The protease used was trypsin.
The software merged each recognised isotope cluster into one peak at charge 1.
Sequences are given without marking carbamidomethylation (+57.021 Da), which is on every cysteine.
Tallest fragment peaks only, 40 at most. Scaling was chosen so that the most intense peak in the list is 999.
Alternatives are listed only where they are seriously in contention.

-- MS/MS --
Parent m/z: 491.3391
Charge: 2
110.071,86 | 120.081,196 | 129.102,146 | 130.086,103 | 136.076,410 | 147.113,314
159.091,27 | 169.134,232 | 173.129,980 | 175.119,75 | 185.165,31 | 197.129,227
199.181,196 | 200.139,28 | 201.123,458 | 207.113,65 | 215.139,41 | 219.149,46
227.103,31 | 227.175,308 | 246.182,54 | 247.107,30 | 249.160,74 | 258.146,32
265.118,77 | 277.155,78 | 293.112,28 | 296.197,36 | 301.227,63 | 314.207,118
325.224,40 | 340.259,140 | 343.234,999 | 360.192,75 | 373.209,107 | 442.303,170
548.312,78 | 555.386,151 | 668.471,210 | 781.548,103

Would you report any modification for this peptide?
No, none.

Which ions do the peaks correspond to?
y1 +K at 147.113, y2 +V at 246.182, y3 +P at 343.234, y4 +V at 442.303, y5 +L at 555.386, y6 +L at 668.471, y7 +I at 781.548, b2 +SL at 201.123, b3 +I at 314.207, y1-H2O at 129.102, y1-NH3 at 130.086, y3-H2O at 325.224, b3-H2O at 296.197, a2 at 173.129, internal VP-CO at 169.134, internal VP at 197.129, internal LI-CO at 199.181, internal LI at 227.175, internal LIL at 340.259

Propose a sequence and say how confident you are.
SLILLVPVK (very high)

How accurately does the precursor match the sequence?
Expected m/z 491.3390; deviation +0.2 ppm.

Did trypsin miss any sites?
No site was missed.

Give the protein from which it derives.
Cysteine protease (SFRICE_007342, A0A2H1WZJ1, Spodoptera frugiperda), residues 292 to 300; the same sequence is also encoded elsewhere (other genes: 2).

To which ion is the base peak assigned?
m/z 343.234 is labelled y3, which refers to the last 3 residues (PVK), charge 1+.